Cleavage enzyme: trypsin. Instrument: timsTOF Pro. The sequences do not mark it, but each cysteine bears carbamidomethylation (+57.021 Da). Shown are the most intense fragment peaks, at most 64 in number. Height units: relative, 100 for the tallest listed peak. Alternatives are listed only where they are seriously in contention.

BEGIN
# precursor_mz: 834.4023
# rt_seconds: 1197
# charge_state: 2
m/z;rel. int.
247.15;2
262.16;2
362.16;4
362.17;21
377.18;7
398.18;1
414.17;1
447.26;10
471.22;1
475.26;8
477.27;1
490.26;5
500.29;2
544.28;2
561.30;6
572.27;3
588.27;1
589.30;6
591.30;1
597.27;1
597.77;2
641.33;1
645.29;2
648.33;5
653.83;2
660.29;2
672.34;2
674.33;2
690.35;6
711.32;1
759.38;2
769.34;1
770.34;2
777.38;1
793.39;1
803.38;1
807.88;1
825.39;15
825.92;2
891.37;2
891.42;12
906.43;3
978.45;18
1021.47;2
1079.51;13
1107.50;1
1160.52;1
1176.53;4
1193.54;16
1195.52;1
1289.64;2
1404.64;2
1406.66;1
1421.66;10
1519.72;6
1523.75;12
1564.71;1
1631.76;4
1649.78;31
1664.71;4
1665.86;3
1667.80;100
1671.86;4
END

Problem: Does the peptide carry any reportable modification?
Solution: Negative.

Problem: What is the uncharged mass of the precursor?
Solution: In daltons, 1666.790, from (m/z − 1.00728) × 2.

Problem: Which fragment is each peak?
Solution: 262.16 y(2), 377.18 y(3), 490.26 y(4), 561.30 y(5), 648.33 y(6), 891.42 y(8), 978.45 y(9), 1079.51 y(10), 1193.54 y(11), 597.27 y(11)++, 653.83 y(12)++, 1421.66 y(13), 711.32 y(13)++, 247.15 b(2), 362.17 b(3), 475.26 b(4), 589.30 b(5), 690.35 b(6), 777.38 b(7), 906.43 b(8), 1107.50 b(10), 1406.66 b(13), 544.28 y(5)-NH3, 1176.53 y(11)-NH3, 588.27 y(11)-H2O++, 645.29 y(12)-NH3++, 1404.64 y(13)-NH3, 572.27 b(5)-NH3, 672.34 b(6)-H2O, 759.38 b(7)-H2O, 1160.52 b(11)-H2O, 447.26 a(4), 825.39 prec-H2O++, 1667.80 prec, 597.77 y(11)++ iso1

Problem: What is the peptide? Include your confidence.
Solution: FVDINTSENSALDSR - 0.99

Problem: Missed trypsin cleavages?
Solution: No site was missed.

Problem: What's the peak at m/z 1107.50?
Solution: What appears at m/z 1107.50 is b(10), namely the first 10 residues (FVDINTSENS), charge 1+.

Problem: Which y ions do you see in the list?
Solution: y2, y3, y4, y5, y6, y8, y9, y10, y11, y12 and y13.